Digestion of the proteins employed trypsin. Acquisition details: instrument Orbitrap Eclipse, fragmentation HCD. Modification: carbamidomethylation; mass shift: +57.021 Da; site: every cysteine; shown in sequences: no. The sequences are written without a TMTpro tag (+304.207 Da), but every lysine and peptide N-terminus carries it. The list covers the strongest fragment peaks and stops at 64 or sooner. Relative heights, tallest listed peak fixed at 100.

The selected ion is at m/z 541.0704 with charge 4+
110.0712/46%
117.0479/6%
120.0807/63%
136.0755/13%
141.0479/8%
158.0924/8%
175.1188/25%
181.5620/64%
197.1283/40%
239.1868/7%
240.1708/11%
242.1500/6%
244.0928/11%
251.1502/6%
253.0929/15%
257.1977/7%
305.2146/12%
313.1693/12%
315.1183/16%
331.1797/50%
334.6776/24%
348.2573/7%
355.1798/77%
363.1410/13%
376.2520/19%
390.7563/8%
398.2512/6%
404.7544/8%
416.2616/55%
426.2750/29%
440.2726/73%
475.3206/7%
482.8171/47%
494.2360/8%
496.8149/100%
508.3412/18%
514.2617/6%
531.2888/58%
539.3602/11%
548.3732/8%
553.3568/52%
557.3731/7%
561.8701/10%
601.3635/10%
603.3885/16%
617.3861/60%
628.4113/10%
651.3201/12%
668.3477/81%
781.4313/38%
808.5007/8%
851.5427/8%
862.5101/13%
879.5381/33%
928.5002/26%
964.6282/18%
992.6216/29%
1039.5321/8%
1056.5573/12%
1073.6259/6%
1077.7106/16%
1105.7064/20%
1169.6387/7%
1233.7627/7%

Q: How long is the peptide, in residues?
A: Peptide length = 15 residues.

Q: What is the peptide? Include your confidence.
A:
1. RLAYAIIQFLHDQLR: 99%

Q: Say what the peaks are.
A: y1 at 175.1188 | y3 at 416.2616 | y4 at 531.2888 | y5 at 668.3477 | y5^2 at 334.6776 | y6 at 781.4313 | y7 at 928.5002 | y8 at 1056.5573 | y9 at 1169.6387 | b4 at 808.5007 | b4^2 at 404.7544 | b5 at 879.5381 | b5^2 at 440.2726 | b6 at 992.6216 | b6^2 at 496.8149 | b7 at 1105.7064 | b7^2 at 553.3568 | b8 at 1233.7627 | b8^2 at 617.3861 | y1-17 at 158.0924 | y3-18 at 398.2512 | y4-17 at 514.2617 | y5-17 at 651.3201 | y8-17 at 1039.5321 | b2-17 at 557.3731 | b3-17 at 628.4113 | b5-17 at 862.5101 | a5 at 851.5427 | a6 at 964.6282 | a7 at 1077.7106 | int(IQ) at 242.1500 | int(DQ) at 244.0928 | int(LH) at 251.1502 | int(HD) at 253.0929 | int(LHDQ) at 494.2360 | imm(H) at 110.0712 | imm(F) at 120.0807 | imm(Y) at 136.0755 | tag ion at 305.2146